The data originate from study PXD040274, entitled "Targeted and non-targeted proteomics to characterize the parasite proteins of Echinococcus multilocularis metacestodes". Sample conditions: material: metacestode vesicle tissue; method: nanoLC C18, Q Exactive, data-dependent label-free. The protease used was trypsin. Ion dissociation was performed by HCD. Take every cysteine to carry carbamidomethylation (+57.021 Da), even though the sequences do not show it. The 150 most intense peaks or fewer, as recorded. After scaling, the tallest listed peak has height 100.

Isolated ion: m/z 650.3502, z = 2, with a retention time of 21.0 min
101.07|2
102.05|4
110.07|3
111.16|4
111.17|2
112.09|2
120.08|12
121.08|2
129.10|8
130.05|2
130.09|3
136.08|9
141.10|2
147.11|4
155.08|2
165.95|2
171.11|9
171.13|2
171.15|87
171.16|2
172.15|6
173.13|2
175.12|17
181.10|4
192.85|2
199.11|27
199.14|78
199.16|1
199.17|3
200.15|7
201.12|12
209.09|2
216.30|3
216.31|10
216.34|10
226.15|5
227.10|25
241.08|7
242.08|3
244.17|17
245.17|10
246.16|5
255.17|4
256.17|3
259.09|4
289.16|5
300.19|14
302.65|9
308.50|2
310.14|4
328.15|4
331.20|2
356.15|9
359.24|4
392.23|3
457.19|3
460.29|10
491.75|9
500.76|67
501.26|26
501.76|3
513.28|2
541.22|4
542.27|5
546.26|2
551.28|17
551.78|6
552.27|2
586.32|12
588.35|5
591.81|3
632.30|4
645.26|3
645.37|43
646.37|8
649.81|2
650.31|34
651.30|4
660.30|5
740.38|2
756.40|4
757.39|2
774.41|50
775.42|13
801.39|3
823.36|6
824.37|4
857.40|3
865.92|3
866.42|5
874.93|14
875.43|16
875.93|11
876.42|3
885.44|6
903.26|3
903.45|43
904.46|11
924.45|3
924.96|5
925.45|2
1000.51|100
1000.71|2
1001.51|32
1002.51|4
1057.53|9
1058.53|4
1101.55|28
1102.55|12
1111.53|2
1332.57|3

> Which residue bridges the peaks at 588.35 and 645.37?
With a residue mass of 57.02, glycine (G) matches the gap of 57.02.

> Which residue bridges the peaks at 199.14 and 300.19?
Taking the difference yields 101.05, in agreement with threonine (T), residue mass 101.05.

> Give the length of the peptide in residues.
12 residues long.

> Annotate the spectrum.
  1000.51 y9
  171.15 a2
  199.14 b2
  500.76 y9^2
  774.41 y7
  903.45 y8
  645.37 y6
  1001.51 y9 isotope
  1101.55 y10
  199.11 TP internal
  501.26 y9^2 isotope
  227.10 PE internal
  551.28 y10^2
  175.12 y1
  300.19 b3
  775.42 y7 isotope
  1102.55 y10 isotope
  201.12 VT internal
  904.46 y8 isotope
  460.29 y4
  356.15 PEE internal
  171.11 TP-CO internal
  491.75 y9-H2O^2
  646.37 y6 isotope
  200.15 b2 isotope
  241.08 EE-H2O internal
  885.44 y8-H2O
  172.15 a2 isotope
  551.78 y10^2 isotope
  246.16 y2
  588.35 y5
  542.27 y10-H2O^2
  181.10 TP-H2O internal
  1002.51 y9 2nd isotope
  310.14 TPE-H2O internal
  102.05 immonium E
  359.24 y3
  259.09 EE internal
  756.40 y7-H2O
  328.15 TPE internal
  591.81 y11-H2O^2
  457.19 TPEE internal
  501.76 y9^2 2nd isotope
  242.08 EE-H2O internal isotope
  209.09 PE-H2O internal
  101.07 immonium Q
  173.13 VT-CO internal
  112.09 immonium R-NH3

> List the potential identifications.
VVTPEEGQTLAR, probability 0.99

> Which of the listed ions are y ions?
y1, y2, y3, y4, y5, y6, y7, y8, y9 and y10.